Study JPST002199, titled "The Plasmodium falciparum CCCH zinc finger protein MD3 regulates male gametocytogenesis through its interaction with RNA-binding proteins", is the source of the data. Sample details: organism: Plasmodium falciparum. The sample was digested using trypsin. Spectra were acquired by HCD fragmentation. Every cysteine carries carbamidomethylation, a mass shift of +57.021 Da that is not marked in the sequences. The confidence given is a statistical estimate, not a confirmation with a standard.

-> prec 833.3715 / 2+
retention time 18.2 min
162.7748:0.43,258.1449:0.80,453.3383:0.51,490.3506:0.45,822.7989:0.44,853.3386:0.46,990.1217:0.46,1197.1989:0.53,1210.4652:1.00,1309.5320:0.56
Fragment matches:
ion	m/z
y10	1210.47
b3	258.14
y11	1309.53
y7	853.34
Ranked matches: {"LGSVVNNEENTCSDK": "90%"}
PTMs: only the fixed ones
Error: -1.6 ppm
Matched intensity: 50%
Bonds covered: 4 of 14
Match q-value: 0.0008
Neutral mass: 1664.728 Da
Order not fixed by the main ion series: L1-S3, N6-E8, E9-K15